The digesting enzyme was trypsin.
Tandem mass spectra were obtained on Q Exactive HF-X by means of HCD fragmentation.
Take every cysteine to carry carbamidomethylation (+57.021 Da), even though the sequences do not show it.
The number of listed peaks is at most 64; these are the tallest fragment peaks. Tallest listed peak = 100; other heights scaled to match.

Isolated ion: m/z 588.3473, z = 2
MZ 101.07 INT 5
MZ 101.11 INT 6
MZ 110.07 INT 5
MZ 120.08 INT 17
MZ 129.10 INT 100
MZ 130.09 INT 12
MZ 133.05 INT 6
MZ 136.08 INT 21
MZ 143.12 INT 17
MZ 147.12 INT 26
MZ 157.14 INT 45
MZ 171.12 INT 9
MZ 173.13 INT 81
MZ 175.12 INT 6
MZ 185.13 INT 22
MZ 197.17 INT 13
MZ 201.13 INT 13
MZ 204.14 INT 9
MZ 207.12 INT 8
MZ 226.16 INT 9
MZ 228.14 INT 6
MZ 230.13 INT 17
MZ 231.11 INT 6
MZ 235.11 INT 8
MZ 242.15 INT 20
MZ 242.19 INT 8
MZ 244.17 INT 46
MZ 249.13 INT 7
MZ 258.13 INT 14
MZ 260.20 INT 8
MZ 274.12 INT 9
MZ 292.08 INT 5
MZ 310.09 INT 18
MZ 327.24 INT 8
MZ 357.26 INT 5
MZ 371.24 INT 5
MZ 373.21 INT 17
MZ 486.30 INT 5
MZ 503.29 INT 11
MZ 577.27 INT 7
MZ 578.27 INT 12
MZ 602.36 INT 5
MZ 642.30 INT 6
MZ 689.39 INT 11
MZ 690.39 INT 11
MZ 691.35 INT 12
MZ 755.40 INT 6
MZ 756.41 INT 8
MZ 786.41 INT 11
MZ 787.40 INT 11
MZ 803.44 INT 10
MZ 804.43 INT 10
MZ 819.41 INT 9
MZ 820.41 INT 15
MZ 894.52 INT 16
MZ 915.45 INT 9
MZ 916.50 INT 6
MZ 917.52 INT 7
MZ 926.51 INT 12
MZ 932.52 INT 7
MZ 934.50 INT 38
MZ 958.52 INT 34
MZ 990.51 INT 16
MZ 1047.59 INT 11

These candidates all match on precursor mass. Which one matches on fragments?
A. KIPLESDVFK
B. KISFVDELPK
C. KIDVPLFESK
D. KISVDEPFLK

B, peptide KISFVDELPK.

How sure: confident
Ion assignments: 101.11 a(1); 120.08 Imm-F; 129.10 y(1)-H2O; 130.09 y(1)-NH3; 147.12 y(1); 226.16 y(2)-H2O; 242.19 b(2); 244.17 y(2); 357.26 y(3); 486.30 y(4); 690.39 b(6); 916.50 y(8)-H2O; 932.52 b(8); 934.50 y(8); 1047.59 y(9)